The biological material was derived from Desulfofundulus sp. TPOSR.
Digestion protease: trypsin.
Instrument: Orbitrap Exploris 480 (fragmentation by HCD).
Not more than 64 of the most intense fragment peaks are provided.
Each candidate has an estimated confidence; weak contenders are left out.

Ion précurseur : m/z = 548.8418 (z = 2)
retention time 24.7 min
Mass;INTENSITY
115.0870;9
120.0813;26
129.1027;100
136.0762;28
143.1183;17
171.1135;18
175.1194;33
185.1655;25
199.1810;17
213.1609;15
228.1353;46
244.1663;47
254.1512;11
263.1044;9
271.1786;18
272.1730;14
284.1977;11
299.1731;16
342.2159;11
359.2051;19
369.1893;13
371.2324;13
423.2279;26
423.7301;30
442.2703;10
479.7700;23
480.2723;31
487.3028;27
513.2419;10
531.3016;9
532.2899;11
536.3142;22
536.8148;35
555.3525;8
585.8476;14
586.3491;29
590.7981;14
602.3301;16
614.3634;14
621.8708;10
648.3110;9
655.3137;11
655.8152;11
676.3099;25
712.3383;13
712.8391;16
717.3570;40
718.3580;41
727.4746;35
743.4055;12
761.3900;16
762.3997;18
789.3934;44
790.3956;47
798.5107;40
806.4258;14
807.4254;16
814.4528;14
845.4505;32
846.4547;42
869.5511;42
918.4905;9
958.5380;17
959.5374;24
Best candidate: AGVAAGTIVIPK
Confidence: 90%
Could also be: n/a
Monoisotopic mass: 1095.6652 Da | Precursor error: +3.5 ppm | Share of listed intensity explained: 24% | Cleavages seen: 4 of 11 | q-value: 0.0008
Assigned peaks:
244.1663 y2
727.4746 y7
798.5107 y8
869.5511 y9
228.1353 b3
299.1731 b4
129.1027 y1-H2O
271.1786 a4
Likely also present: RPDGSYIKFDENAAVIIKDDKSPR, charge 5, m/z 547.69; its peaks: y1 175.1194, y2 272.1730, y3 359.2051, b3 369.1893, y4 487.3028, b5 513.2419, y5 602.3301, b6 676.3099, y6 717.3570, b7 789.3934, y7 845.4505, y8 958.5380